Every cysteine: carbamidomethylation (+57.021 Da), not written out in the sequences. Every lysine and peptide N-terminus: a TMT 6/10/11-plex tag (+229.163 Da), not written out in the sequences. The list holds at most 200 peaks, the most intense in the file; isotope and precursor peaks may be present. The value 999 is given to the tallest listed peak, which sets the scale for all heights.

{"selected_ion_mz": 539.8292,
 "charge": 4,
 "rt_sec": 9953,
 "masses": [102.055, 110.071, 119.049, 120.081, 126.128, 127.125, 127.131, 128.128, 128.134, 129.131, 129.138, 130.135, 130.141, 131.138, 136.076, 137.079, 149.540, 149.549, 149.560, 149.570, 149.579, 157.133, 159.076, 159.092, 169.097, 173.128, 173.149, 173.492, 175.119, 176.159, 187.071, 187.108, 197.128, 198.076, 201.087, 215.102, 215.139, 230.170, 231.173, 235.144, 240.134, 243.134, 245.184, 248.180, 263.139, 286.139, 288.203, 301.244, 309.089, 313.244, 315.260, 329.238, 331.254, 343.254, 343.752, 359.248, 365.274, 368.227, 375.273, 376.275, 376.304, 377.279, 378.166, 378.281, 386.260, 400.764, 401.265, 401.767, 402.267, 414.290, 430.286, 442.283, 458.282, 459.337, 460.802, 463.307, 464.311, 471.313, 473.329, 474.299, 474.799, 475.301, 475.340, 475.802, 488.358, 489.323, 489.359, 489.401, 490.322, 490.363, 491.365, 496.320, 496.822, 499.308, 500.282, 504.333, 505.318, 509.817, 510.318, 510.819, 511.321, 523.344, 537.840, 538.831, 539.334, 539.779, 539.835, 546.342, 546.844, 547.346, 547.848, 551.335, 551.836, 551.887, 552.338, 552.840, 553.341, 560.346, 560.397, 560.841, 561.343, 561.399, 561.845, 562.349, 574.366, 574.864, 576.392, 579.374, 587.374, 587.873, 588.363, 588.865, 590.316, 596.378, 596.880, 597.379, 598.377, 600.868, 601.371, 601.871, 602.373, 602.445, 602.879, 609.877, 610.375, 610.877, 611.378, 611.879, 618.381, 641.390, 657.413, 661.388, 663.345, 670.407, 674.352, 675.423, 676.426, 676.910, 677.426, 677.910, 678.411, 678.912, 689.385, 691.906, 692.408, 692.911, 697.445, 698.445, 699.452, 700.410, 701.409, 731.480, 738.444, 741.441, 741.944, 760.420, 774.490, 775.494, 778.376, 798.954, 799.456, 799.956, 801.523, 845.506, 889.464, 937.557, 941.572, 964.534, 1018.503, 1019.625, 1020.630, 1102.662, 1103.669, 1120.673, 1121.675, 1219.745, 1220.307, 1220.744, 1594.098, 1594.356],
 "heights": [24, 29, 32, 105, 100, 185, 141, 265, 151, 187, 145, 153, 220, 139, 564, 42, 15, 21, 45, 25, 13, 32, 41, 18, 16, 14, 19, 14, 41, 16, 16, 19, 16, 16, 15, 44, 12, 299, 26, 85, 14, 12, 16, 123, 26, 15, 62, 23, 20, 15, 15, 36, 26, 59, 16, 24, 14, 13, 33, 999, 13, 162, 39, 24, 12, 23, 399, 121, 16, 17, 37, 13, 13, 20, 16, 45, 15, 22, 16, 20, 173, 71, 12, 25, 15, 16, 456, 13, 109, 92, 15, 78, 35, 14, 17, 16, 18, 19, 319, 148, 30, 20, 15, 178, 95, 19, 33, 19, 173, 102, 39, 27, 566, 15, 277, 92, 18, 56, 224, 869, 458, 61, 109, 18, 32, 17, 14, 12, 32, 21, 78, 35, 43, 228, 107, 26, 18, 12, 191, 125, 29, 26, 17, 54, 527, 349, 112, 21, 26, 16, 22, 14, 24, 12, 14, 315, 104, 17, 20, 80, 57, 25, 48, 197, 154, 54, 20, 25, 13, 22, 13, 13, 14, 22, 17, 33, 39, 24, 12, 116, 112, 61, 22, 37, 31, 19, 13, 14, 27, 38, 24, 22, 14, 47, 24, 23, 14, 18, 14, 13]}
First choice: VKDFATVYVDAIK, 0.99
Modified residues: only the fixed ones; Chemical formula: C93[13C]12H169N18[15N]3O26; Theoretical neutral mass: 2155.2861 Da; Mass error: +0.7 ppm; Intensity explained: 76%; Cleavages seen: 11 of 12; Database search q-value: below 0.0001
What each peak is: 376.275 [y1], 489.359 [y2], 245.184 [y2^2], 560.397 [y3], 675.423 [y4], 774.490 [y5], 937.557 [y6], 329.238 [b1], 801.523 [b3], 401.265 [b3^2], 474.799 [b4^2], 1019.625 [b5], 510.318 [b5^2], 1120.673 [b6], 560.841 [b6^2], 1219.745 [b7], 610.375 [b7^2], 691.906 [b8^2], 741.441 [b9^2], 798.954 [b10^2], 359.248 [y1-NH3], 657.413 [y4-H2O], 1102.662 [b6-H2O], 551.836 [b6-H2O^2], 601.371 [b7-H2O^2], 301.244 [a1], 159.076 [DA-CO internal], 187.071 [DA internal], 187.108 [VD-CO internal], 215.102 [VD internal], 235.144 [VY-CO internal], 263.139 [VY internal], 286.139 [VDA internal], 378.166 [YVD internal], 120.081 [F immonium], 136.076 [Y immonium], 230.170 [tag ion], 126.128 [tag reporter], 127.125 [tag reporter], 127.131 [tag reporter], 128.128 [tag reporter], 128.134 [tag reporter], 129.131 [tag reporter], 129.138 [tag reporter], 130.135 [tag reporter], 130.141 [tag reporter], 131.138 [tag reporter], 137.079 [Y immonium isotope], 231.173 [tag ion isotope], 377.279 [y1 isotope], 378.281 [y1 2nd isotope], 401.767 [b3^2 isotope], 402.267 [b3^2 2nd isotope], 475.301 [b4^2 isotope], 475.802 [b4^2 2nd isotope], 490.363 [y2 isotope], 491.365 [y2 2nd isotope], 510.819 [b5^2 isotope], 511.321 [b5^2 2nd isotope], 552.338 [b6-H2O^2 isotope], 552.840 [b6-H2O^2 2nd isotope], 553.341 [b6-H2O^2 3rd isotope], 561.343 [b6^2 isotope], 561.399 [y3 isotope], 561.845 [b6^2 2nd isotope], 562.349 [b6^2 3rd isotope], 601.871 [b7-H2O^2 isotope], 602.373 [b7-H2O^2 2nd isotope], 602.879 [b7-H2O^2 3rd isotope], 610.877 [b7^2 isotope], 611.378 [b7^2 2nd isotope], 611.879 [b7^2 3rd isotope], 676.426 [y4 isotope], 677.426 [y4 2nd isotope], 692.408 [b8^2 isotope], 692.911 [b8^2 2nd isotope], 741.944 [b9^2 isotope], 775.494 [y5 isotope], 799.456 [b10^2 isotope], 799.956 [b10^2 2nd isotope], 1020.630 [b5 isotope], 1103.669 [b6-H2O isotope], 1121.675 [b6 isotope], 1220.744 [b7 isotope]

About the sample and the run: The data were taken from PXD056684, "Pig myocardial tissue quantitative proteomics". Sample origin: Sus scrofa domesticus. The sample: strain: Large White; material: myocardial tissue. The enzyme used for digestion was trypsin. The fragmentation method was HCD, and the measurements were made on Orbitrap Fusion.